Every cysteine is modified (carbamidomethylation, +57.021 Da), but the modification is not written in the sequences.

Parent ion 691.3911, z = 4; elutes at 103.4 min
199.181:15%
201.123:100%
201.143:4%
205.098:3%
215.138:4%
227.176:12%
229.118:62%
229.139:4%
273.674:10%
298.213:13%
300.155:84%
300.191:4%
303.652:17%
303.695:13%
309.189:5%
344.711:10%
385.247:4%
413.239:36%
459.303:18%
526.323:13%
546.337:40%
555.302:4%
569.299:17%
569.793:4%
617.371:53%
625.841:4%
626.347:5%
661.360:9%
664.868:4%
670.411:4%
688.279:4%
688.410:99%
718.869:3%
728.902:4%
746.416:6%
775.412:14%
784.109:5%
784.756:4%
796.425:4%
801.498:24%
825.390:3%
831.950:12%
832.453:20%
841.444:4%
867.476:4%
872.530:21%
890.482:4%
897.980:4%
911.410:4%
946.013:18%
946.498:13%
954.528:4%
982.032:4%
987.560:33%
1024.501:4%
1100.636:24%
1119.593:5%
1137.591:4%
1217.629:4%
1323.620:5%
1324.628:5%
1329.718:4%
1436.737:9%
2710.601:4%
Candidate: DIALLLSEKVSHQDILDAIAASGVKR
Chance of being right: 0.99
Other possibilities: none in contention
Calculated monoisotopic mass: 2761.5338 Da; Precursor error: +0.5 ppm; Share of listed intensity explained: 80%; Bond coverage: 17 of 25; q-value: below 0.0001; Source protein: Phenylalanine--tRNA ligase beta subunit (pheT, Q8CWX2); Residues: 716-741; Taxon: Streptococcus mutans; Measured neutral mass: 2761.535 Da
Ion assignments:
ion	m/z
y4	459.303
y5	546.337
y5^2	273.674
y6	617.371
y6^2	309.189
y7	688.410
y7^2	344.711
y8	801.498
y9	872.530
y10	987.560
y11	1100.636
y13^2	664.868
y14^2	728.902
y17^2	890.482
y18^2	954.528
y21^3	746.416
y22^3	784.109
b2	229.118
b3	300.155
b4	413.239
b5	526.323
b14^2	775.412
b15^2	831.950
b17^2	946.013
y7-H2O	670.411
y16-NH3^2	832.453
a2	201.123
LL-CO internal	199.181
LL internal	227.176
IAL internal	298.213

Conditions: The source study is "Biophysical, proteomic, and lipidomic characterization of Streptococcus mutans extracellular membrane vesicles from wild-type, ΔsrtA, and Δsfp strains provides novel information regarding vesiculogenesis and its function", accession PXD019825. Source species: Streptococcus mutans serotype C. enzyme=trypsin. Note that the instrument was Q Exactive HF.